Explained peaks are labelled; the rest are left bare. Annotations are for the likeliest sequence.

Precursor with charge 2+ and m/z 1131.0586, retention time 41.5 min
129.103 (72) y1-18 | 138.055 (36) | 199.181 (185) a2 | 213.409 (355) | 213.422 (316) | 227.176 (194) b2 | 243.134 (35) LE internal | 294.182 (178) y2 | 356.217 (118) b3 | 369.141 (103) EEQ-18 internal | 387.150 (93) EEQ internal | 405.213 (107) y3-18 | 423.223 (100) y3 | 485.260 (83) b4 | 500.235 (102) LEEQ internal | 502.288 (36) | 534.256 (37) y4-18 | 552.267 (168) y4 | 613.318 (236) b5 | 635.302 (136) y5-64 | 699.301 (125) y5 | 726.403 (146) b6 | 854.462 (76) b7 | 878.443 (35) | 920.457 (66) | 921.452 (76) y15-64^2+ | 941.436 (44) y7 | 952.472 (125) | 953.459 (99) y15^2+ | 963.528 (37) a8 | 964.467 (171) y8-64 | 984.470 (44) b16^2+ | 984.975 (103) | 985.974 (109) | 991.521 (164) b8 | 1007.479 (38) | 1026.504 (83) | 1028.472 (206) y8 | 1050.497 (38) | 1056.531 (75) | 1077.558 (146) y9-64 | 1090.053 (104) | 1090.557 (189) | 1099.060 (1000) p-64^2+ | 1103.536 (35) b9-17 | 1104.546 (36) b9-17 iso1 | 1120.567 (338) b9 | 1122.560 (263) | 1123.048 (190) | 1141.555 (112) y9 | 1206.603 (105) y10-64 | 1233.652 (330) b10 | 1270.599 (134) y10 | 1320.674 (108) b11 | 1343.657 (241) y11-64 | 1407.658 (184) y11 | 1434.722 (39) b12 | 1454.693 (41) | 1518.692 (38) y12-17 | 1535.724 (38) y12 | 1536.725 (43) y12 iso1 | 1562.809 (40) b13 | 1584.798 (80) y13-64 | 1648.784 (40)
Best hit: LLEEQLQHEISNKM[+15.9949]EEFK (0.99)
Modifications: oxidation on M14; Molecular formula: C98H157N25O34S; Theoretical neutral mass: 2260.1045 Da; Mass error: -0.8 ppm; Intensity explained: 73%; Bonds covered: 15 of 17; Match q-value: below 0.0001; Protein: Kinectin (KTN1, Q86UP2); Position in protein: 684-701; Observed mass: 2260.103 Da; Order not fixed by the main ion series: F17-K18

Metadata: The proteins were cleaved with trypsin. Tandem mass spectra were obtained by HCD.